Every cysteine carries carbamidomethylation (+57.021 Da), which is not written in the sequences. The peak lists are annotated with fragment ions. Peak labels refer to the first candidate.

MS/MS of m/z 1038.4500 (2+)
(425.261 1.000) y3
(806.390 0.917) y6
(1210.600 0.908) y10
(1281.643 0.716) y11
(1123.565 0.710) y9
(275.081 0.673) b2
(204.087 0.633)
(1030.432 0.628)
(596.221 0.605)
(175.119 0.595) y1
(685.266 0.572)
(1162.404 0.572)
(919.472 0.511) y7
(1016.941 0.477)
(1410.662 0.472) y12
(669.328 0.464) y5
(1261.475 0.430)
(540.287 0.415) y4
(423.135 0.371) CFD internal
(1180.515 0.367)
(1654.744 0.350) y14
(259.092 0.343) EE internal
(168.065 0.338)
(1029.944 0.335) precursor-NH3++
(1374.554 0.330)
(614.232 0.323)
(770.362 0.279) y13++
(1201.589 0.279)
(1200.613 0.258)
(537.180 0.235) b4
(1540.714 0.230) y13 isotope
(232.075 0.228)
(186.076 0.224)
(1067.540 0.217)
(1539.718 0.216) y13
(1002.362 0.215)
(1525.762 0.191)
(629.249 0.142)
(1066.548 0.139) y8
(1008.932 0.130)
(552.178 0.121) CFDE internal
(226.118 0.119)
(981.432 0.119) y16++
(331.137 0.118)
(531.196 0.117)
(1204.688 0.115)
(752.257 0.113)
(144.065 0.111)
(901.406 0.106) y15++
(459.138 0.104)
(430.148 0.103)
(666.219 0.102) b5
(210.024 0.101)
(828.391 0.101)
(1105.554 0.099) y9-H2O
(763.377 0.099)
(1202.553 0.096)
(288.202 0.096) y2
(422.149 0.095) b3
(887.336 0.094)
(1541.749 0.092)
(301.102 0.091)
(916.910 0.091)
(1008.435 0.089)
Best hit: [+43.0058]-ACFDEEASGFIHEDHLR
Probability: 99%
Molecular formula: C88H126N26O31S; Precursor error: +2.5 ppm; Intensity explained: 54%; Cleavages seen: 16 of 16; Measured neutral mass: 2074.885 Da; Order not fixed by the main ion series: none

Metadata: Organism: Homo sapiens. The sample: material: saphenous vein tissue; clinical group: normal saphenous vein; extract: 4 M guanidine hydrochloride extract. Fragmentation = HCD.